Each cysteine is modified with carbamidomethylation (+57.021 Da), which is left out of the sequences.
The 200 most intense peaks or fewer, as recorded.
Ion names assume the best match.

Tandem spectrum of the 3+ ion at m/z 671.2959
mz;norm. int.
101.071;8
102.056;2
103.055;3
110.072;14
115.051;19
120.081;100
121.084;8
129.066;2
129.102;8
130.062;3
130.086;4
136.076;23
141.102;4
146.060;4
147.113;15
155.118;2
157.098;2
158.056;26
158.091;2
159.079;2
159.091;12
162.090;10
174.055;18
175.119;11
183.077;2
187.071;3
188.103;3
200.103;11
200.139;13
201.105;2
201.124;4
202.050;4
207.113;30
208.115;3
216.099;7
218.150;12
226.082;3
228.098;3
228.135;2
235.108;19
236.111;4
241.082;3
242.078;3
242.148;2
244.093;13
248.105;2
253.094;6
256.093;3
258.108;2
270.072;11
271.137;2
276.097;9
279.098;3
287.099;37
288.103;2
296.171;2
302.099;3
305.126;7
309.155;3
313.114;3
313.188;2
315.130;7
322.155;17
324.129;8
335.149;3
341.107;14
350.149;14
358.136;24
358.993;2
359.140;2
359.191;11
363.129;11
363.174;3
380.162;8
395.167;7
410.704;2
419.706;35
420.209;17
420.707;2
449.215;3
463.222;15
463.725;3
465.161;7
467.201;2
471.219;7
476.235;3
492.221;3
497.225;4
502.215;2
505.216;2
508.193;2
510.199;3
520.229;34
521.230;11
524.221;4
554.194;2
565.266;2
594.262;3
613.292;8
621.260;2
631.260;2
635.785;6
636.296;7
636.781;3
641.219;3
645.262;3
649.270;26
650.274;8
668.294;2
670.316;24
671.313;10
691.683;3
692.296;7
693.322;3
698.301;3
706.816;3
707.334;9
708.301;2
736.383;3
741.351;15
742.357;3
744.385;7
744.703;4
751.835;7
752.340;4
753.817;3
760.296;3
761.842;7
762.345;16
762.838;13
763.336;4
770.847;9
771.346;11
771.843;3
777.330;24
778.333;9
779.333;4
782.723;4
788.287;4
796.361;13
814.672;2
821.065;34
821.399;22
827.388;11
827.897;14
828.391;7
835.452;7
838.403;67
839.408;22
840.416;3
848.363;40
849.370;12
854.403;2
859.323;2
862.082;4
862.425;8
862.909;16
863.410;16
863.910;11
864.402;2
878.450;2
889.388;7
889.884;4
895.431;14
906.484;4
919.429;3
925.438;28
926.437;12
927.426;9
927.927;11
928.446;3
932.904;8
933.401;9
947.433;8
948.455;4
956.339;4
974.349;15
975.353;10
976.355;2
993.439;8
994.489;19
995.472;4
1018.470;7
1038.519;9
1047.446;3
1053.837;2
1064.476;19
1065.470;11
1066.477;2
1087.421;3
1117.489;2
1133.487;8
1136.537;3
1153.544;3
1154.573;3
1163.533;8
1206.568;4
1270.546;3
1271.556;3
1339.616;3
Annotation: y1 +R = 175.119, y2 +C = 335.149, y4 +GQ = 520.229, y5 +E = 649.270, y6 +Q = 777.330, y7 +A = 848.363, y8 +V = 947.433, y9 +A = 1018.470, y10 +D = 1133.487, y11 +H = 1270.546, y11²⁺ = 635.785, y13²⁺ +AA = 706.816, y14²⁺ +Q = 770.847, y15²⁺ +I = 827.388, y16²⁺ +A = 862.909, y17²⁺ +E = 927.426, b1 +[+43.0058]-N = 158.056, b2 +E = 287.099, b3 +A = 358.136, b4 +I = 471.219, b7 +QAA = 741.351, b9 +HD = 993.439, b9²⁺ = 497.225, b10 +A = 1064.476, b11 +V = 1163.533, y1-NH3 = 158.091, y4-H2O = 502.215, y5-H2O = 631.260, y6-NH3 = 760.296, y6-H2O²⁺ = 380.162, y13-NH3²⁺ = 698.301, y14-H2O²⁺ = 761.842, y14-NH3²⁺ = 762.345, y16-NH3²⁺ = 854.403, b2-NH3 = 270.072, b3-NH3 = 341.107, b10-NH3 = 1047.446, b10-NH3²⁺ = 524.221, a1 = 130.062, internal AVA = 242.148, internal AIQ = 313.188, internal QEG = 315.130, internal AHD = 324.129, internal AAHD = 395.167, imm Q = 101.071, imm E = 102.056, imm H = 110.072, b2 isotope = 288.103, b3 isotope = 359.140, y4 isotope = 521.230, y5 isotope = 650.274, b7 isotope = 742.357, y14²⁺ isotope = 771.346, y14²⁺ 2nd isotope = 771.843, y6 isotope = 778.333, y6 2nd isotope = 779.333, y15²⁺ isotope = 827.897, y15²⁺ 2nd isotope = 828.391, y7 isotope = 849.370, y16²⁺ isotope = 863.410, y16²⁺ 2nd isotope = 863.910, y17²⁺ isotope = 927.927, y11 isotope = 1271.556
Leading candidate: [+43.0058]-NEAIQAAHDAVAQEGQCR as its M+1 isotope
P(correct): 0.90
PTMs: carbamylation on the N-terminus | Elemental formula: C79H127N29O31S | Theoretical neutral mass: 2009.8974 Da | Intensity explained: 36% | From protein: Ubiquitin carboxyl-terminal hydrolase isozyme L1 (UCHL1, P09936) | Protein positions: 136-153 | Precursor neutral mass: 2010.866 Da (M+1 peak) | Order not fixed by the main ion series: G15-Q16

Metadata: Source species: Homo sapiens. Conditions of this sample: material: cell line; strain: TOV112DR. Cleavage enzyme: trypsin. Acquired with HCD fragmentation.